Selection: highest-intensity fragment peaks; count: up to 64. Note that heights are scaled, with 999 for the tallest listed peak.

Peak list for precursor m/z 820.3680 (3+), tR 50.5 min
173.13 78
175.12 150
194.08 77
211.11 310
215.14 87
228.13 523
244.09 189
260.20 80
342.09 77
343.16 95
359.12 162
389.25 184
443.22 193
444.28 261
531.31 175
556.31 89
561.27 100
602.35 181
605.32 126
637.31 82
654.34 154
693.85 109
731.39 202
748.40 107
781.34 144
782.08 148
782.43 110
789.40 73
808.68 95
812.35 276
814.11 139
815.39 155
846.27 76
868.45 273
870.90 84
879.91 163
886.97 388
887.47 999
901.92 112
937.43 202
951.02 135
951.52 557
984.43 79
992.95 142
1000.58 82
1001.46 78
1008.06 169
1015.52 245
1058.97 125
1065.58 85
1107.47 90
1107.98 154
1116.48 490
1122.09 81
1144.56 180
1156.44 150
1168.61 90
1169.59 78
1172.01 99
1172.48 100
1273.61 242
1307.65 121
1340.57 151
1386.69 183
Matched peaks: 444.28 (y4), 531.31 (y5 +S), 602.35 (y6 +A), 731.39 (y7 +E), 868.45 (y8 +H), 1015.52 (y9 +F), 1144.56 (y10 +E), 1273.61 (y11 +E), 637.31 (y11²⁺), 1386.69 (y12 +L), 693.85 (y12²⁺), 815.39 (y14²⁺ +NE), 879.91 (y15²⁺ +E), 937.43 (y16²⁺ +D), 1001.46 (y17²⁺ +Q), 1058.97 (y18²⁺ +D), 1116.48 (y19²⁺ +D), 228.13 (b2 +VQ), 343.16 (b3 +D), 870.90 (y15-H2O²⁺), 992.95 (y17-NH3²⁺), 1107.98 (y19-NH3²⁺), 1172.01 (y20-NH3²⁺), 211.11 (b2-NH3), 244.09 (internal QD), 359.12 (internal QDD)
Assignment: VQDDQDENELEEFHEASPTVK
Confidence in the match: confident, 99%
PTMs: none
Calculated mass: 2458.0772 Da
Error: +2.0 ppm
Intensity explained: 46%
Bonds covered: 15 of 20
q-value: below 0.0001
Measured neutral mass: 2458.082 Da
Residues whose order the peaks leave open: V1-Q2, N8-E9, P18-K21

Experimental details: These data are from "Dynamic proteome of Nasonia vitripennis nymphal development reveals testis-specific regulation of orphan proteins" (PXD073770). The sample originates from Nasonia vitripennis. The proteins had been digested by trypsin. The instrument in this experiment was Q Exactive HF.